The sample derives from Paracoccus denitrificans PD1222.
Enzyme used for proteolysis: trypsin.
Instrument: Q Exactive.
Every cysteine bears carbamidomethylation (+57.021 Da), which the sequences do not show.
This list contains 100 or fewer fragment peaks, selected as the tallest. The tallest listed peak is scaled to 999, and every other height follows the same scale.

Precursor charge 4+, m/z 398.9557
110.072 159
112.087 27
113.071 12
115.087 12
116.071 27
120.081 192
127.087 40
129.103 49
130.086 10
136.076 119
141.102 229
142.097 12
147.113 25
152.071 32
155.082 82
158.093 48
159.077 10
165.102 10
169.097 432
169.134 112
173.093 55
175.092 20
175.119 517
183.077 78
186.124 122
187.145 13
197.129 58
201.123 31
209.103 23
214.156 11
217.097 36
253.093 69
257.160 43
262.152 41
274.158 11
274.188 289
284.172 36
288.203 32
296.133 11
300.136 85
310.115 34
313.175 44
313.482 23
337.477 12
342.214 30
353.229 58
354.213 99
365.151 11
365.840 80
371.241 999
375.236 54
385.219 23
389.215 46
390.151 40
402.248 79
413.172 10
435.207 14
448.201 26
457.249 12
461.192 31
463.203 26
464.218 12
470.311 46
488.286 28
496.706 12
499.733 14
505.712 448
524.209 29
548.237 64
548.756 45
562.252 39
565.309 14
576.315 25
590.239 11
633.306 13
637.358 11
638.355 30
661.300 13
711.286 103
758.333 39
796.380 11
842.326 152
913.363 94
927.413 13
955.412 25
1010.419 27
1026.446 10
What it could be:
- PAMYSAHHDIVPVR (prob. 0.99)
PTMs: none; Precursor error: +0.5 ppm; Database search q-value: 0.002; Protein match: Diaminopimelate decarboxylase (lysA, A1B3L8); Location: 315-328; Organism: Paracoccus denitrificans; Measured neutral mass: 1591.794 Da; Order taken from the database: P1-A2, S5-H7
Identified fragments: {"y(3)": 371.24, "y(1)": 175.12, "b(9)++": 505.71, "b(2)": 169.10, "y(2)": 274.19, "a(2)": 141.10, "imm(H)": 110.07, "y(3)++": 186.12, "imm(Y)": 136.08, "VP-CO internal": 169.13, "y(3)-NH3": 354.21, "b(3)": 300.14, "HD internal": 253.09, "y(3)-H2O": 353.23, "VP internal": 197.13, "y(1)-NH3": 158.09, "y(4)": 470.31, "y(2)-NH3": 257.16, "HHD internal": 390.15, "b(7)": 758.33, "b(10)++": 562.25, "AHHD internal": 461.19, "imm(R-NH3)": 112.09, "b(9)": 1010.42, "b(8)++": 448.20, "b(4)": 463.20, "AH internal": 209.10, "a(4)": 435.21, "b(9)+++": 337.48, "b(9)-H2O++": 496.71, "SA internal": 159.08}